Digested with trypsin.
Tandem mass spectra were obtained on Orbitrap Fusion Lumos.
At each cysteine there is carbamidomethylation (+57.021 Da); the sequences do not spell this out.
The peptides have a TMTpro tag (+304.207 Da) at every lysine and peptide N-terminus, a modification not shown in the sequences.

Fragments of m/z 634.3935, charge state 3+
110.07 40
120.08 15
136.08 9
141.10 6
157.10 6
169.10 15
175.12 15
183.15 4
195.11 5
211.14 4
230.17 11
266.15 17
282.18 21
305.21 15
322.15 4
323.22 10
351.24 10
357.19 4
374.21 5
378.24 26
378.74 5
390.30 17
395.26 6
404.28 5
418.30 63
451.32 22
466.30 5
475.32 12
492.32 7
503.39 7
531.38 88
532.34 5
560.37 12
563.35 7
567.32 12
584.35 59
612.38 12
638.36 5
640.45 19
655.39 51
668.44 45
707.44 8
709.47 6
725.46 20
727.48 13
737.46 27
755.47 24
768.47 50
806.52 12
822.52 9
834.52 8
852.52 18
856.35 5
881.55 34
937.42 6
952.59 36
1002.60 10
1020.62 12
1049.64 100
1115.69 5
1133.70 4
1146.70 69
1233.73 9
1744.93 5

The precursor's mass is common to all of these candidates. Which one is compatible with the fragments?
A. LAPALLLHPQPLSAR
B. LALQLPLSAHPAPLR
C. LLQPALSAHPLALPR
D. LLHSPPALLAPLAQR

LLHSPPALLAPLAQR, option D.

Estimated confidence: 99%
Peak assignments: immonium H = 110.07 | internal PA-CO = 141.10 | internal PA = 169.10 | y1+ = 175.12 | internal PL-CO = 183.15 | internal PP = 195.11 | internal PL = 211.14 | internal PPA = 266.15 | internal PAL = 282.18 | whole tag = 305.21 | internal HSP = 322.15 | y3-NH3+ = 357.19 | y3+ = 374.21 | b4++ = 378.24 | a1+ = 390.30 | internal PALL = 395.26 | b1+ = 418.30 | internal PALLA = 466.30 | internal PPALL = 492.32 | a2+ = 503.39 | b2+ = 531.38 | internal PPALLA = 563.35 | y5-NH3+ = 567.32 | y5+ = 584.35 | y6-NH3+ = 638.36 | a3+ = 640.45 | y6+ = 655.39 | b3+ = 668.44 | a4+ = 727.48 | b4-H2O+ = 737.46 | b4+ = 755.47 | y7+ = 768.47 | b5-H2O+ = 834.52 | b5+ = 852.52 | y8+ = 881.55 | y9+ = 952.59 | b7-H2O+ = 1002.60 | b7+ = 1020.62 | y10+ = 1049.64 | b8-H2O+ = 1115.69 | b8+ = 1133.70 | y11+ = 1146.70 | y12+ = 1233.73